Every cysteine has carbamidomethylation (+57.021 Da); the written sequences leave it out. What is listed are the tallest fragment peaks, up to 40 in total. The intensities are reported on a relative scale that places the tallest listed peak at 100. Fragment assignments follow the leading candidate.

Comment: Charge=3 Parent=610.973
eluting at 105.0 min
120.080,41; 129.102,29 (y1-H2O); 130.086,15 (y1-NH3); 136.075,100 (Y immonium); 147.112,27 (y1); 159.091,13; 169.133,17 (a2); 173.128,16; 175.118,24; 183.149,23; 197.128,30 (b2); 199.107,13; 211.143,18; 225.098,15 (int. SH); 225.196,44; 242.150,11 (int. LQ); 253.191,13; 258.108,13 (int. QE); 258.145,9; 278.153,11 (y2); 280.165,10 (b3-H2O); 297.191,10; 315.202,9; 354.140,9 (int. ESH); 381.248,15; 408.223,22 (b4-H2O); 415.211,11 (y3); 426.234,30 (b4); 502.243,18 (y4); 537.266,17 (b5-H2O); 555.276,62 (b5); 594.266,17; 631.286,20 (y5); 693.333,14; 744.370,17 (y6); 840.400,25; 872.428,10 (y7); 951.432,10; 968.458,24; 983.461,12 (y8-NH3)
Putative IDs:
1. (+26)-LGTQEYLQQLESHMK [90%]
Bond coverage: 10 of 14; Taxon: Homo sapiens; Neutral mass: 1829.897 Da; Residues whose order the peaks leave open: L1-G2, T3-Q4, Y6-Q8

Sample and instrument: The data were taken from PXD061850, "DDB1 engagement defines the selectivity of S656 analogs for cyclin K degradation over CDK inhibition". Source organism: Homo sapiens. The study characterises S656, a molecular glue degrader that drives CRL4-dependent degradation of cyclin K, found in a phenotypic screen of primary acute myeloid leukemia specimens. Whole-proteome mass spectrometry compared OCI-AML5 cells treated for 5 hours with 8 µM S656 or DMSO vehicle in biological triplicate. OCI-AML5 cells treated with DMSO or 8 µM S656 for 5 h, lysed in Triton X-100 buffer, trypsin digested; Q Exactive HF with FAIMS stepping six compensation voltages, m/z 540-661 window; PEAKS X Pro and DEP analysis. Sample conditions: strain: OCI-AML5; material: cells. Proteolytic enzyme: trypsin. Instrument: Q Exactive HF; fragmentation: HCD.